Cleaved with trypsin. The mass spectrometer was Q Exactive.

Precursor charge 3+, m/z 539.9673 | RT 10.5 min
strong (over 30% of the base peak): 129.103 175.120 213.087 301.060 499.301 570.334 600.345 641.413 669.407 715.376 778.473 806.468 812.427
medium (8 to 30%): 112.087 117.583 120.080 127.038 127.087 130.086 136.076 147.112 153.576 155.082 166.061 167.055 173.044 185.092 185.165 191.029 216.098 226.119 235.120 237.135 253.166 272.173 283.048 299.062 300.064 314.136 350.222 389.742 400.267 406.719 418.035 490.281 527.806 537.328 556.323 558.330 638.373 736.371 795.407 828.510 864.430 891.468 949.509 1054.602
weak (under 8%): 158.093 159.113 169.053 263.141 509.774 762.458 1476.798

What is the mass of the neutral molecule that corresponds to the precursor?
Taking the proton mass 1.00728 off the m/z and then multiplying by 3 gives 1616.880 Da.

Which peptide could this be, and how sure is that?
IRQTAVHPDTPQVR
Probability: 99%
Alternative assignments: none

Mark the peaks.
175.120: y1, 600.345: y5, 715.376: y6, 812.427: y7, 406.719: y7^2, 499.301: b4, 570.334: b5, 669.407: b6, 806.468: b7, 509.774: b9^2, 158.093: y1-17, 795.407: y7-17, 253.166: b2-17, 127.087: b2-17^2, 641.413: a6, 778.473: a7, 314.136: internal PDT, 112.087: imm R-17

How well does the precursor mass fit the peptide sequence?
The calculated value is m/z 539.9655, and the resulting error is +3.3 ppm.

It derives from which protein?
50S ribosomal protein L30 (rpmD, A0A0K2GAL7), residues 44 to 57.

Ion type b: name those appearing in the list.
b4, b5, b6, b7 and b9.